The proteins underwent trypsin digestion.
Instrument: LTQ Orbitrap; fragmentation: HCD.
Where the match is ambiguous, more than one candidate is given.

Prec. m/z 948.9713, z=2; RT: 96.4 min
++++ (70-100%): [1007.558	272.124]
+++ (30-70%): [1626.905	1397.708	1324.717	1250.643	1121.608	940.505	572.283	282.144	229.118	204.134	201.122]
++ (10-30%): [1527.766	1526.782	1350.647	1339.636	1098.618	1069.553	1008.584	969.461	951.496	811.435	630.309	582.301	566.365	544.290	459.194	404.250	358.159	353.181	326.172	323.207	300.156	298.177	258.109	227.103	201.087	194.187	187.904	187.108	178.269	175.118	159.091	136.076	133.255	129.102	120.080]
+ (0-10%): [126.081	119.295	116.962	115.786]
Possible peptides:
- EVAAEFENPVMLYSIGK (confident)
Modified residues: none | Precursor error: -3.1 ppm | Share of listed intensity explained: 44% | Backbone bonds with an ion: 9 of 16 | Observed mass: 1895.928 Da
Ions assigned:
120.080	Imm-F
129.102	y(1)-H2O
136.076	Imm-Y
187.108	y(2)-NH3
201.122	a(2)
204.134	y(2)
229.118	b(2)
272.124	internal-AAE
282.144	b(3)-H2O
300.156	b(3)
353.181	b(4)-H2O
404.250	y(4)
811.435	y(7)
1007.558	y(9)
1121.608	y(10)
1250.643	y(11)
1397.708	y(12)